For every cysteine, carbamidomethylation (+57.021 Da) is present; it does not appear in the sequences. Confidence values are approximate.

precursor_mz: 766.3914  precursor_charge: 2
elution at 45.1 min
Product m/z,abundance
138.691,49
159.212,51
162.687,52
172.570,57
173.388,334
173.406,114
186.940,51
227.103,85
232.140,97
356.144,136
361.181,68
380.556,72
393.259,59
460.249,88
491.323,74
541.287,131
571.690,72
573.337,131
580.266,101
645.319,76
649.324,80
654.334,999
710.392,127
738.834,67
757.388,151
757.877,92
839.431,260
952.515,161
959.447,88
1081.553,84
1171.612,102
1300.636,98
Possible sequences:
1. [-17.0265]-QIPEELEHLVEGR, 99%
Mods: cyclisation to pyroglutamate on the N-terminus | Elemental formula: C67H106N18O23 | Calculated monoisotopic mass: 1530.7678 Da | Explained intensity: 73% | Bond coverage: 9 of 12 | Precursor neutral mass: 1530.768 Da
Fragment ions: int(PE) at 227.103, y2 at 232.140, int(PEE) at 356.144, y3 at 361.181, y4 at 460.249, y9++ at 541.287, y5 at 573.337, b5 at 580.266, y11-H2O++ at 645.319, y11++ at 654.334, y6 at 710.392, p-H2O++ at 757.388, p-NH3++ at 757.877, y7 at 839.431, y8 at 952.515, b8 at 959.447, y9 at 1081.553, b10 at 1171.612, b11 at 1300.636

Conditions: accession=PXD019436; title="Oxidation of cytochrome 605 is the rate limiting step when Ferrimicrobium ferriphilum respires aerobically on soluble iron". Material from Ferrimicrobium acidiphilum DSM 19497 was analysed. Recorded for this sample: run type: fraction series; strain: DSM 19497; material: cells; fraction: basic reverse phase fraction 07. Proteolytic enzyme: trypsin. Run on Orbitrap Fusion, fragmented with HCD.